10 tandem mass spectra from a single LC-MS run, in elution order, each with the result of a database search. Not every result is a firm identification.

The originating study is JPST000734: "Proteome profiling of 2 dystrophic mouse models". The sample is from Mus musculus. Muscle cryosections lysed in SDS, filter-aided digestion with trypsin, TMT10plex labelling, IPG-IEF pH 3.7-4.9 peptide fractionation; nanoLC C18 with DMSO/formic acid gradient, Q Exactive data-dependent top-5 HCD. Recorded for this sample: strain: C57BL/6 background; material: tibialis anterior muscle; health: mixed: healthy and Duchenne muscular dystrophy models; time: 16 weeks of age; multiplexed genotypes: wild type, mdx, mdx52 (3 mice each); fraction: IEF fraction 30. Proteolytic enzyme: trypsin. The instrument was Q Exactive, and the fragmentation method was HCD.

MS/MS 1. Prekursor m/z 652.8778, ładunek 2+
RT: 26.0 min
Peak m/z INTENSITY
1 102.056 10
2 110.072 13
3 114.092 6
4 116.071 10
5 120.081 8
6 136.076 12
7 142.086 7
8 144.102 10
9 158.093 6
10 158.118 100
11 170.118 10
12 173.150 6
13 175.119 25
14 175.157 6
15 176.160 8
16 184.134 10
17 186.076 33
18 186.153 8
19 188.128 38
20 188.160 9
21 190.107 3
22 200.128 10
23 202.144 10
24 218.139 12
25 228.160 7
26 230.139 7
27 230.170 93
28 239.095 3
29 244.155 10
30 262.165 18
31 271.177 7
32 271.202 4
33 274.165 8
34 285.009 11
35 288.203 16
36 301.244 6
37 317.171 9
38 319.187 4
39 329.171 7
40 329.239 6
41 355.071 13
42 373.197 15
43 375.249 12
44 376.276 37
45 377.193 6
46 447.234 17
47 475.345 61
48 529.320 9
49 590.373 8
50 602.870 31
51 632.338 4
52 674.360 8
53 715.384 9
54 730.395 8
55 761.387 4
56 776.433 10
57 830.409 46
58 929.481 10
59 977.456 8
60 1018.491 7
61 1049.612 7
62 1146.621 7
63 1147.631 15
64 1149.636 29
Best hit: [+229.1629]-AK[+100.0160]GEDVK[+229.1629] - fairly high
Molecular formula: C51[13C]8H99N11[15N]2O19 | Calculated monoisotopic mass: 1303.7389 Da | Explained intensity: 30% | Backbone bonds with an ion: 4 of 6
Peaks accounted for:
E immonium 102.06
cleaved tag 230.17
y1 376.28
y2 475.35
b2 529.32
y3 590.37
b4 715.38
y5 776.43
b5 830.41
b6 929.48

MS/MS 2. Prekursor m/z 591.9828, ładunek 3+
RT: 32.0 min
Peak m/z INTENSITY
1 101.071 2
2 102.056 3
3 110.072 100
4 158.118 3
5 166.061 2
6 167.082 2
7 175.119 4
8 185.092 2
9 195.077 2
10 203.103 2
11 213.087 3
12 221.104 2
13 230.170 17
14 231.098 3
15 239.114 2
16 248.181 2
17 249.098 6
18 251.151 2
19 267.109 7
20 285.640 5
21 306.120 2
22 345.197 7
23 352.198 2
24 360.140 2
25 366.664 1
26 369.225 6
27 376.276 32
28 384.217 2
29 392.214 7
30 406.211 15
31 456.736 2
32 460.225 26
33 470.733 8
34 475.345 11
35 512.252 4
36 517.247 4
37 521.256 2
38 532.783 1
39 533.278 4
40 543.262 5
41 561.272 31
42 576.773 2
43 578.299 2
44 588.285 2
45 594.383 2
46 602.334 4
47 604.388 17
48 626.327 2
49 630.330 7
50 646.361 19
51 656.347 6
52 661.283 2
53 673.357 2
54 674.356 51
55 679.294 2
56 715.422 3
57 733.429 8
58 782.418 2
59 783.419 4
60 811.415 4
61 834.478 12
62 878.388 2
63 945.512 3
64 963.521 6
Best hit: no reliable match

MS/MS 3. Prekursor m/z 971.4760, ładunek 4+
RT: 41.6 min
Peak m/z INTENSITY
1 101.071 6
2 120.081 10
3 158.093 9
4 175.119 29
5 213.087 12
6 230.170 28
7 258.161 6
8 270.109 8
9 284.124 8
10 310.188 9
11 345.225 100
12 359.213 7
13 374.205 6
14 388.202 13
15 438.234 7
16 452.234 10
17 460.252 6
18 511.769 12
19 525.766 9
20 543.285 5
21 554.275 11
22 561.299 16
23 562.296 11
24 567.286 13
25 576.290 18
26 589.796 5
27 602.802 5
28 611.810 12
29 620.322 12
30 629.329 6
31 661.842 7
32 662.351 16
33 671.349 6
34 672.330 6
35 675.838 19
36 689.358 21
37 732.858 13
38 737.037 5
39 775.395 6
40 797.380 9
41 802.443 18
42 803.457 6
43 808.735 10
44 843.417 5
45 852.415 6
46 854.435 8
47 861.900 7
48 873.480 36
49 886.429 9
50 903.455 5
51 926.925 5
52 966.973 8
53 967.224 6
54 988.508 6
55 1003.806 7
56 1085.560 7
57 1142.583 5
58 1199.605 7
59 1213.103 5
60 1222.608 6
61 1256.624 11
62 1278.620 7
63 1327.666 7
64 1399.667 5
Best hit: [+229.1629]-ERMEQFTAQNEEEK[+229.1629]TGGMAGGGPDALQTDGLR picked at isotope +1 - high
Molecular formula: C155[13C]8H263N45[15N]2O58S2 | Calculated monoisotopic mass: 3880.8726 Da | Explained intensity: 81% | Backbone bonds with an ion: 26 of 31
Peaks accounted for:
Q immonium 101.07
F immonium 120.08
y1-NH3 158.09
y1 175.12
int PD 213.09
cleaved tag 230.17
b2++ 258.16
int GPD 270.11
int PDA 284.12
y3 345.23
b1 359.21
b4++ 388.20
b5++ 452.23
y4 460.25
b6++ 525.77
y10++ 543.29
y5 561.30
b7-H2O++ 567.29
b7++ 576.29
b8-H2O++ 602.80
b8++ 611.81
b3-NH3 629.33
y6-H2O 671.35
y6-NH3 672.33
b9++ 675.84
y6 689.36
b10++ 732.86
b14+++ 737.04
b4 775.40
b11++ 797.38
y7 802.44
b17+++ 808.74
b18+++ 852.42
b12++ 861.90
y8 873.48
b5-NH3 886.43
b5 903.46
precursor-NH3++++ 966.97
precursor-NH3++++ M+1 967.22
y9 988.51
b24+++ 1003.81
y10 1085.56
y11 1142.58
y12 1199.61
b8 1222.61
y13 1256.62
y14 1327.67

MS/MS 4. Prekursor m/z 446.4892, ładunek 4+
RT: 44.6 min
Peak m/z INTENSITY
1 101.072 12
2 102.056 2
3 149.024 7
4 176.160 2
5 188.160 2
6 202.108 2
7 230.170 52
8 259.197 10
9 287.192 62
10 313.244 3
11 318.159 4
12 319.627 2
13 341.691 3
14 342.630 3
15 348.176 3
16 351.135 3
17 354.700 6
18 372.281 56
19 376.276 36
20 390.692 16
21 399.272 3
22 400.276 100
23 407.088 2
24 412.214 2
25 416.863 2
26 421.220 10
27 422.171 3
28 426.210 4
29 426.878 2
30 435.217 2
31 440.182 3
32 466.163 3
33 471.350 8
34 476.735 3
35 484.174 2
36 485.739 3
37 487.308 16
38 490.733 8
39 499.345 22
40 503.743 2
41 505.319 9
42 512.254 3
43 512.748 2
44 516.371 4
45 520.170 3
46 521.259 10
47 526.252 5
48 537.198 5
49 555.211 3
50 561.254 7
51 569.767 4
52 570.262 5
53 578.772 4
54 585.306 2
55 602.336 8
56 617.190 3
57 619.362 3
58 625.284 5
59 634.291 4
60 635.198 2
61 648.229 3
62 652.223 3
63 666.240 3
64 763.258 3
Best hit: [+229.1629]-GLVQDAEAINEK[+229.1629] with a calcium ion in place of two protons (+37.947 Da); the site is not settled - fairly high
Peaks accounted for:
Q immonium 101.07
E immonium 102.06
cleaved tag 230.17
a1 259.20
b1 287.19
a2 372.28
y1 376.28
b2 400.28
int E[+37.9469]AIN 466.16
a3 471.35
y6-H2O++ 476.74
y6++ 485.74
y2-H2O 487.31
b3 499.35
y2 505.32
y7-H2O++ 512.25
y7-NH3++ 512.75
y7++ 521.26
y8-H2O++ 569.77
y8-NH3++ 570.26
y8++ 578.77
y3-NH3 602.34
y3 619.36
y9-NH3++ 634.29

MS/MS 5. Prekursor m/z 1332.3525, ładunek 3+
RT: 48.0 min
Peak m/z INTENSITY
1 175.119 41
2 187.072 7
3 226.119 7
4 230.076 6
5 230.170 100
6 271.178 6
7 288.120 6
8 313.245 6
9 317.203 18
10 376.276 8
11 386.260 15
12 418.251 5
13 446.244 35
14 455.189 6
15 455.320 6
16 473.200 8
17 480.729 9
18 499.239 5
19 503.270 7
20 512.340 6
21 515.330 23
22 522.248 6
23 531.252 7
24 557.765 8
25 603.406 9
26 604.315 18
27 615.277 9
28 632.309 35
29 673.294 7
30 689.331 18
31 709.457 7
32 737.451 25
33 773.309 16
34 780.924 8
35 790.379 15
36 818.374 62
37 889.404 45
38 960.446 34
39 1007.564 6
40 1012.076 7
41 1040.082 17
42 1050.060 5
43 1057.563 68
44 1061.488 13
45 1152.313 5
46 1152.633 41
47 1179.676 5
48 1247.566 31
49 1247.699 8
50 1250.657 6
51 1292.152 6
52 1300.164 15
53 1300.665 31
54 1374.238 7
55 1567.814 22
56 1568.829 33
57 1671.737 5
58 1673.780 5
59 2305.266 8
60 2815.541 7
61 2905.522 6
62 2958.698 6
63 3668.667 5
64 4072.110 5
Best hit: [+229.1629]-SEGEGEAATADGGAASVPGAGPK[+229.1629]PWQVPASASEVQIR picked at isotope +2 - fairly high
Molecular formula: C166[13C]8H276N46[15N]2O59 | Calculated monoisotopic mass: 3992.0281 Da | Explained intensity: 73% | Backbone bonds with an ion: 16 of 36
Peaks accounted for:
y1 175.12
int EG 187.07
int PGA 226.12
int DGG 230.08
cleaved tag 230.17
y2-NH3 271.18
int TAD 288.12
b1 317.20
a2 418.25
b2 446.24
int PK[+229.1629] 455.32
b3 503.27
int GPK[+229.1629] 512.34
y4 515.33
a4 604.32
b4 632.31
b5 689.33
int PGAGPK[+229.1629] 737.45
a6 790.38
b6 818.37
b7 889.40
b8 960.45
y17++ 1040.08
y10 1057.56
b9 1061.49
y20++ 1152.63
b11 1247.57
y14 1567.81
y14 M+1 1568.83

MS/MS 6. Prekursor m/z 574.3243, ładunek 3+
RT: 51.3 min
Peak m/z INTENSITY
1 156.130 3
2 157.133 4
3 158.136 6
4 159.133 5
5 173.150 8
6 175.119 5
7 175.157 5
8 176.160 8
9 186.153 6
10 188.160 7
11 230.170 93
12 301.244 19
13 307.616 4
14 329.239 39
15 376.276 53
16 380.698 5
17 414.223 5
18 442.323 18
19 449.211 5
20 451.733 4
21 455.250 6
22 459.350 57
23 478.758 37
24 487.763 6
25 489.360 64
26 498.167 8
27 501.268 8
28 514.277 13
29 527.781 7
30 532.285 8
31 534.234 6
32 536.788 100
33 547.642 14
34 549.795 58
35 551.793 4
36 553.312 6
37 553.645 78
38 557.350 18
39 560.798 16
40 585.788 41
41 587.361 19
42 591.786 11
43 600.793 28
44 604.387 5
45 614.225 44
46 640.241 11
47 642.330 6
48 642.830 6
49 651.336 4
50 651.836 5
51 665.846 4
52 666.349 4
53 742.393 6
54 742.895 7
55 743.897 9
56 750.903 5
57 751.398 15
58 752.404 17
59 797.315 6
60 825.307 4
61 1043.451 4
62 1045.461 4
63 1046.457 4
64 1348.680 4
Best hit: [+229.1629]-VLDTPGPVADLK[+229.1629], carrying a calcium ion in place of two protons (+37.947 Da) at an undetermined site - fairly high
Peaks accounted for:
cleaved tag 230.17
a1 301.24
b1 329.24
y1 376.28
b2 442.32
y6++ 455.25
y2 489.36
y8++ 532.29
b3 557.35
y3 642.33

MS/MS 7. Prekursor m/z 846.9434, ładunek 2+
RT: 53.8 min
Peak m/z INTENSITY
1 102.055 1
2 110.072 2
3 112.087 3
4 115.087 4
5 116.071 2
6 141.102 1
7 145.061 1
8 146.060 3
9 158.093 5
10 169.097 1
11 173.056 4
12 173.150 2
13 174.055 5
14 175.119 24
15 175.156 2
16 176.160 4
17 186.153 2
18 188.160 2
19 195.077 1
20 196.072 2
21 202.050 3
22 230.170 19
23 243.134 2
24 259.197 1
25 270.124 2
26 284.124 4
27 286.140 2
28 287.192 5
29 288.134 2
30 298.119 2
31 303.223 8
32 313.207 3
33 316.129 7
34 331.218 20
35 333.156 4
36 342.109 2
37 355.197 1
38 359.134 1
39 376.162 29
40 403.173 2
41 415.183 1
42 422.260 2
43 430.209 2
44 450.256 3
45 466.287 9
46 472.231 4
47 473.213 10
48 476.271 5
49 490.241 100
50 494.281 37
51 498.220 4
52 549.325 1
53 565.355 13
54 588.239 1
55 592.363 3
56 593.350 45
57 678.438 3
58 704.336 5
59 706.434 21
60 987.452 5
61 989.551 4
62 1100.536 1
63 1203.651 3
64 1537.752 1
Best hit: [+229.1629]-TYVLPADVDPW[+31.9898]R - fairly high
Molecular formula: C75[13C]4H118N17[15N]O23 | Calculated monoisotopic mass: 1691.8722 Da | Explained intensity: 84% | Backbone bonds with an ion: 7 of 11
Peaks accounted for:
R-NH3 immonium 112.09
int PA-CO 141.10
y1-NH3 158.09
int PA 169.10
y1 175.12
cleaved tag 230.17
int PAD 284.12
int ADV 286.14
int PW[+31.9898]-CO 288.13
a1 303.22
int PW[+31.9898] 316.13
b1 331.22
y2-NH3 376.16
a2 466.29
y3-H2O 472.23
y3-NH3 473.21
b2-H2O 476.27
y3 490.24
b2 494.28
int PADVD 498.22
a3 565.36
y4-NH3 588.24
b3 593.35
a4 678.44
y5 704.34
b4 706.43
y8 987.45
b7 989.55
y9 1100.54
b9 1203.65

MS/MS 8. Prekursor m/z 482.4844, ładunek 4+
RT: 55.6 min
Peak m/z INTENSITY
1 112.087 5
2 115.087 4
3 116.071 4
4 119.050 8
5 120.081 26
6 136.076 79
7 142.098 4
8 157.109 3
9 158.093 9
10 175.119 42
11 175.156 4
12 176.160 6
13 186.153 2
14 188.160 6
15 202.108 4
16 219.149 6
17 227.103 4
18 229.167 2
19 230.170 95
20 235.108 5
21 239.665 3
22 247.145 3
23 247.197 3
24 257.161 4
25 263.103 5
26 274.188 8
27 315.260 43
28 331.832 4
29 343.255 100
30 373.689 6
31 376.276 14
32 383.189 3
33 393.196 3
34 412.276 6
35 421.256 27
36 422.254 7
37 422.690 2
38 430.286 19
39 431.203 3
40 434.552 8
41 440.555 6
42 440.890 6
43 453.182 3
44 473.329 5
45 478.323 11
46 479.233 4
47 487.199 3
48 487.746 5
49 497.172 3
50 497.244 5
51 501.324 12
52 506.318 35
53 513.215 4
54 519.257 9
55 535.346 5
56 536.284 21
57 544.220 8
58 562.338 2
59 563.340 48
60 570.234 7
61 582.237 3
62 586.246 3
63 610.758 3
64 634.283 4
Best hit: [+229.1629]-LYGPSSVSFADDFVR with a calcium ion in place of two protons (+37.947 Da); the site is not settled - fairly high
Peaks accounted for:
R-NH3 immonium 112.09
F immonium 120.08
Y immonium 136.08
y1-H2O 157.11
y1-NH3 158.09
y1 175.12
int FV-CO 219.15
cleaved tag 230.17
int SF 235.11
int FV 247.15
y2-NH3 257.16
int DF 263.10
y2 274.19
a1 315.26
b1 343.26
y3 421.26
a2 478.32
b2 506.32
y4-NH3 519.26
a3 535.35
y4 536.28
b3 563.34
y10-NH3++ 582.24

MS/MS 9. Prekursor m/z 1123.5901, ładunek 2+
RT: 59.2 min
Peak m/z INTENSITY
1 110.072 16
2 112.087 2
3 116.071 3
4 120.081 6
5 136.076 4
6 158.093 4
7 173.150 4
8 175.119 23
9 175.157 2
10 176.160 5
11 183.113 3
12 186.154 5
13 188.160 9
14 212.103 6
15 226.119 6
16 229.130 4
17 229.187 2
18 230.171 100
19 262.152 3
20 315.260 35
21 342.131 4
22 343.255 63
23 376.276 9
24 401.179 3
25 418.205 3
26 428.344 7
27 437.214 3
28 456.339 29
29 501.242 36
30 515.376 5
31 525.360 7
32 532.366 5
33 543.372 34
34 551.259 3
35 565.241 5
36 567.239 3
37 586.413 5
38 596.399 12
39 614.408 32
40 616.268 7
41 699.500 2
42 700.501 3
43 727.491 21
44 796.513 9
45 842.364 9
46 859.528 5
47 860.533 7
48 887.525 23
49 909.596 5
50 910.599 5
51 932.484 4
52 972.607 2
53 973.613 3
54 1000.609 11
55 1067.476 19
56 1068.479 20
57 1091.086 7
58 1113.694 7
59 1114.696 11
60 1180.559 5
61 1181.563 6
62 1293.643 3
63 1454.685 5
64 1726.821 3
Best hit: [+229.1629]-LLSALC[+57.0215]ILPQPEDM[+15.9949]NER picked at isotope +2 - high
Molecular formula: C93[13C]4H163N24[15N]O31S2 | Calculated monoisotopic mass: 2243.1493 Da | Explained intensity: 81% | Backbone bonds with an ion: 11 of 16
Peaks accounted for:
R-NH3 immonium 112.09
y1-NH3 158.09
y1 175.12
int PQ 226.12
cleaved tag 230.17
a1 315.26
int PED 342.13
b1 343.26
y3-NH3 401.18
y3 418.21
a2 428.34
b2 456.34
y4-CH4SO 501.24
a3 515.38
b3-H2O 525.36
b3 543.37
y4 565.24
int PQPED 567.24
a4 586.41
b4-H2O 596.40
b4 614.41
y5-CH4SO 616.27
a5 699.50
a5 M+1 700.50
b5 727.49
y7-CH4SO 842.36
a6 859.53
a6 M+1 860.53
b6 887.53
a7 972.61
a7 M+1 973.61
b7 1000.61
y9-CH4SO 1067.48
y9-CH4SO M+1 1068.48
b8 1113.69
b8 M+1 1114.70
y10-CH4SO 1180.56
y10-CH4SO M+1 1181.56
y11-CH4SO 1293.64

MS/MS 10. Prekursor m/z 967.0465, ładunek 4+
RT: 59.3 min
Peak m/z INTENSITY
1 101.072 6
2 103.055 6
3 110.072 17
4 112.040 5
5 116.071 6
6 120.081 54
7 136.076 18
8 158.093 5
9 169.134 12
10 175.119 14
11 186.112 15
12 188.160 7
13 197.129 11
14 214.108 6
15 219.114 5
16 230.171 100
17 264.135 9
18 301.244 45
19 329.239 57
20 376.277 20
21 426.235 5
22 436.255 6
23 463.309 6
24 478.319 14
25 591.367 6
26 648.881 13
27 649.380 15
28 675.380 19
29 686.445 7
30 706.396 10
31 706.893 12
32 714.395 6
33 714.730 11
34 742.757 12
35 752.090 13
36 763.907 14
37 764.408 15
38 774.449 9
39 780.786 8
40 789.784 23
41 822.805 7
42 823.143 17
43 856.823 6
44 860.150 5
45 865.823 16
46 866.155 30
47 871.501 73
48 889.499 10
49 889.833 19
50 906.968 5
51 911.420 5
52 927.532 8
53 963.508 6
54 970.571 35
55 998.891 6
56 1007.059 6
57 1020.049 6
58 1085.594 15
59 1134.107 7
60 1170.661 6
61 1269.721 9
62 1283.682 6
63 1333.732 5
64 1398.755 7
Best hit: [+229.1629]-VPLFIRPEDDDEK[+229.1629]QLLVEAIDVPVGTATLGR picked at isotope +1 - high
Molecular formula: C168[13C]8H289N41[15N]2O53 | Calculated monoisotopic mass: 3863.1450 Da | Explained intensity: 78% | Backbone bonds with an ion: 20 of 30
Peaks accounted for:
Q immonium 101.07
F immonium 120.08
y1-NH3 158.09
int VP-CO 169.13
y1 175.12
int VP 197.13
cleaved tag 230.17
a1 301.24
b1 329.24
int PVGTA 426.24
y9++ 436.26
b6++ 478.32
b8++ 591.37
b9++ 648.88
b9++ M+1 649.38
y7 675.38
b4 686.45
b10++ 706.40
b10++ M+1 706.89
b14+++ 714.40
b14+++ M+1 714.73
b15+++ 752.09
b11++ 763.91
b11++ M+1 764.41
y8 774.45
b16+++ 789.78
b17+++ 822.81
b17+++ M+1 823.14
b18+++ 865.82
b18+++ M+1 866.16
y9 871.50
b19+++ 889.50
b19+++ M+1 889.83
y10 970.57
b13++ 1007.06
y11 1085.59
y13 1269.72
y14 1398.76